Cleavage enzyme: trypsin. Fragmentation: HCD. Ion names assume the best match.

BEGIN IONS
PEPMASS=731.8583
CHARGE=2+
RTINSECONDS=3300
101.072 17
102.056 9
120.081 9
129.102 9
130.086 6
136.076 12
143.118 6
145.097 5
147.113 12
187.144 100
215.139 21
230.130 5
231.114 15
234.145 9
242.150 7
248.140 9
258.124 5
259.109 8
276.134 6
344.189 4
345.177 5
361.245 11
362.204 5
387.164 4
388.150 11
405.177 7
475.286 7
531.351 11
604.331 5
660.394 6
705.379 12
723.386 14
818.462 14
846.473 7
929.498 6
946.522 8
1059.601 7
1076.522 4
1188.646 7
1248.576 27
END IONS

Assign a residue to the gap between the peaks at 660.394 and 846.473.
The interval measures 186.079 and matches tryptophan (W), residue mass 186.079.

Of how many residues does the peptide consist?
Residue count: 13.

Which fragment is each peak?
147.113: y1
361.245: y3
531.351: y5
660.394: y6
846.473: y7
1076.522: y9
1248.576: y11
215.139: b2
129.102: y1-H2O
130.086: y1-NH3
187.144: a2
102.056: imm. E

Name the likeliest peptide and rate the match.
* TLGDDDWEGITIK	firm
Probably mixed in: QFELQLTELQSK/2 at m/z 732.39, with y2 234.145, b2 276.134, y3 362.204, b3 405.177, y4 475.286, y5 604.331, y6 705.379, y7 818.462, y8 946.522, y9 1059.601, y10 1188.646